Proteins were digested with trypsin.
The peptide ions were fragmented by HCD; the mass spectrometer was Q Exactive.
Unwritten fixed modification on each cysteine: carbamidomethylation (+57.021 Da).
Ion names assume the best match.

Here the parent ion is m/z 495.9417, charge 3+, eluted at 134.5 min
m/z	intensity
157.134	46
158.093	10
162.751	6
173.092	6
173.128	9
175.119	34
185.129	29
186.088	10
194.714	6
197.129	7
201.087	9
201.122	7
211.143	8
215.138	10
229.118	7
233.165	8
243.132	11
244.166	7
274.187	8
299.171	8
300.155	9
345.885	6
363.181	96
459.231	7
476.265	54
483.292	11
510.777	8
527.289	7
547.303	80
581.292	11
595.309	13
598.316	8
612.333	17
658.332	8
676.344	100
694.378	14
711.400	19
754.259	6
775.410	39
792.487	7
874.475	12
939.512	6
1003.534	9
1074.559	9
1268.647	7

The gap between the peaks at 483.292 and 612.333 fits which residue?
Gap 129.041: glutamate (E), residue mass 129.043.

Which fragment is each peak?
175.119 is y1+ | 363.181 is y3+ | 476.265 is y4+ | 547.303 is y5+ | 676.344 is y6+ | 775.410 is y7+ | 874.475 is y8+ | 1003.534 is y9+ | 1074.559 is y10+ | 185.129 is b2+ | 483.292 is b5+ | 612.333 is b6+ | 711.400 is b7+ | 939.512 is b9+ | 158.093 is y1-NH3+ | 459.231 is y4-NH3+ | 658.332 is y6-H2O+ | 595.309 is b6-NH3+ | 694.378 is b7-NH3+ | 157.134 is a2+ | 173.092 is AE-CO internal | 186.088 is NA internal | 201.087 is AE internal | 201.122 is EV-CO internal | 229.118 is EV internal | 299.171 is LNA internal | 300.155 is AEV internal

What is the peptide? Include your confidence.
ALLNAEVVEALGMR
Assignment confidence: 99%